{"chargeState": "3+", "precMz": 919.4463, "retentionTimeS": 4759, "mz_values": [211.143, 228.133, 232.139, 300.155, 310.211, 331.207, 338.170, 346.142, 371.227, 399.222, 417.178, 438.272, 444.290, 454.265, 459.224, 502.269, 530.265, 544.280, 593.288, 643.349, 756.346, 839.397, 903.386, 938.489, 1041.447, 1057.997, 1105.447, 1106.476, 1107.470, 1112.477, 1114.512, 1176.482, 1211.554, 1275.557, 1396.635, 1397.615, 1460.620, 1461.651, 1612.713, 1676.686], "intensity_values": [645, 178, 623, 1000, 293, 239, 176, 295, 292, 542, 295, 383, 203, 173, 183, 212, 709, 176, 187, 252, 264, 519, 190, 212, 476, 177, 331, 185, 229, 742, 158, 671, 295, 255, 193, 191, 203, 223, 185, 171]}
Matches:
- ALDVMIPLVQSEGQVASDM[+15.9949]YC[+45.9877]LVGR 0.90
Source protein: mitogen-activated protein kinase kinase kinase (MAP3K5, A0A8C0M897)
Assignments: {"211.143": "internal IP", "228.133": "internal VQ", "232.139": "y2", "300.155": "b3", "310.211": "internal PLV", "331.207": "y3", "346.142": "internal DVM", "371.227": "a4", "399.222": "b4", "438.272": "internal PLVQ", "444.290": "y4", "459.224": "internal LDVM", "502.269": "a5", "530.265": "b5", "593.288": "y5", "643.349": "b6", "756.346": "y6", "903.386": "y7", "1041.447": "y9-CH4SO", "1105.447": "y9", "1112.477": "y10-CH4SO", "1176.482": "y10", "1211.554": "y11-CH4SO", "1275.557": "y11", "1396.635": "y13-CH4SO", "1460.620": "y13", "1612.713": "y15-CH4SO", "1676.686": "y15"}

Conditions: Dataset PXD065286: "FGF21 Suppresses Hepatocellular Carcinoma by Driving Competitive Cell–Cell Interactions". Sample origin: Canis lupus familiaris. The study asks how oncogenic hepatocytes trigger cell competition through FGF21, and whether S-nitrosylation of ASK1 drives this. This proteomics run maps S-nitrosylated cysteines on FLAG-tagged canine ASK1 from MDCK cells after tetracycline-induced Scrib knockdown. Recorded for this sample: strain: MDCK; material: cells; genotype: FLAG-tagged ASK1 stable expression with tetracycline-inducible Scrib shRNA; extract: biotin switch, anti-FLAG immunoprecipitation of ASK1, trypsin digest. The peptides come from proteins digested with trypsin. Spectra from Q Exactive.